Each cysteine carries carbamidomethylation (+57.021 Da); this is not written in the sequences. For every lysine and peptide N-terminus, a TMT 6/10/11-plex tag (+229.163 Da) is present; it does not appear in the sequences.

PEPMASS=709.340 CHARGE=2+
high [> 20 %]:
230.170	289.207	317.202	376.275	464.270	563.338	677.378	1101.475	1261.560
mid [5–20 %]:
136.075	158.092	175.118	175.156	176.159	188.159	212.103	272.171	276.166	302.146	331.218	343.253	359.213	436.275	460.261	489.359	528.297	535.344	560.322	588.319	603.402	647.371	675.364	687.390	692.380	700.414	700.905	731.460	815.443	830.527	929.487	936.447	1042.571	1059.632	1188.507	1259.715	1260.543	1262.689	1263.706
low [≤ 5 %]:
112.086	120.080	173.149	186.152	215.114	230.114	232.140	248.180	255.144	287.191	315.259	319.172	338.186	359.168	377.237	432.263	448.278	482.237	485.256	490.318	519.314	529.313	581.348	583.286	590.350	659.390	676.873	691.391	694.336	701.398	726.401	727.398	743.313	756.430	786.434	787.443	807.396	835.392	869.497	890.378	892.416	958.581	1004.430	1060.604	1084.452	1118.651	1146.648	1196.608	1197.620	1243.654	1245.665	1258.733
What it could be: {"SPNFCTYSGR": "confident, 99%"}
Monoisotopic mass: 1416.6659 Da
Intensity explained: 36%
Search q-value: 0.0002
Neutral mass: 1416.665 Da
Order taken from the database: none
Peak identities: imm. R-NH3 at 112.086, imm. F at 120.080, imm. Y at 136.075, y1-NH3+ at 158.092, y1+ at 175.118, y2-NH3+ at 215.114, whole tag at 230.170, y2+ at 232.140, a1+ at 289.207, y3-NH3+ at 302.146, b1+ at 317.202, y3+ at 319.172, internal-PNF at 359.168, y4+ at 482.237, b3+ at 528.297, y5+ at 583.286, a4+ at 647.371, b4+ at 675.364, y6+ at 743.313, a5+ at 807.396, b5+ at 835.392, y7+ at 890.378, b6+ at 936.447, y8+ at 1004.430, y9-NH3+ at 1084.452, y9+ at 1101.475

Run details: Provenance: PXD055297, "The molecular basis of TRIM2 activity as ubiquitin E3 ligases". Species listed for the study: Homo sapiens and Mus musculus. The sample: method: TMT isobaric labelling, high pH reversed-phase fractionation, nanoLC-MS/MS DDA; fraction: fraction 10. The proteins had been digested by trypsin. Precursor fragmentation: HCD.